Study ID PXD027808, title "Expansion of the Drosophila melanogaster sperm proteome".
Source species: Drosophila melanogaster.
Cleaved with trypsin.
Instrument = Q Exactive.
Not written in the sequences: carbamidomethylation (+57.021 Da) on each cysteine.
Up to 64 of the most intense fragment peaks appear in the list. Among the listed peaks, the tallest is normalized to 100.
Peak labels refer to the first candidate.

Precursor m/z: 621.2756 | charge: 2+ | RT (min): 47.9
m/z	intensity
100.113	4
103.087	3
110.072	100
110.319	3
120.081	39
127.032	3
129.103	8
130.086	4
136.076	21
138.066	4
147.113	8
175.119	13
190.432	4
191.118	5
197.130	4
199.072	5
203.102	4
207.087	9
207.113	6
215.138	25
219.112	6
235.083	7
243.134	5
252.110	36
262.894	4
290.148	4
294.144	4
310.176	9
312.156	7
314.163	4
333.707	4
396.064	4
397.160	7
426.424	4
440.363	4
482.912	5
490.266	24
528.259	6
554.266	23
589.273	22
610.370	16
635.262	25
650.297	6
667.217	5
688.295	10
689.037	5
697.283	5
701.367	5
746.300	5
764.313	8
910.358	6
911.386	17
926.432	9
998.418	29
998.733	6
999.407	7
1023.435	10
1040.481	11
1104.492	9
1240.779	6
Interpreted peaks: 147.113 y1+ +K, 310.176 y2+ +Y, 554.266 y4+ +PM(ox), 1104.492 y8+, 252.110 b2+ +HN, 528.259 b4+ +YL, 688.295 b5+ +C, 129.103 y1-H2O+, 130.086 y1-NH3+, 490.266 y4-CH4SO+, 650.297 y5-CH4SO+, 235.083 b2-NH3+, 397.160 b3-H2O+, 110.072 imm(H), 136.076 imm(Y)
Best hit: HNYLCPM(ox)YK (near certain)
Modifications: oxidation on M7; Molecular formula: C55H80N14O15S2; Theoretical neutral mass: 1240.5369 Da; Error: -0.2 ppm; Explained intensity: 42%; Bonds covered: 6 of 8; From protein: Dynein axonemal heavy chain 7 (Dhc36C, A0A6H2EJG3); Precursor neutral mass: 1240.537 Da; Order taken from the database: Y3-L4, P6-M7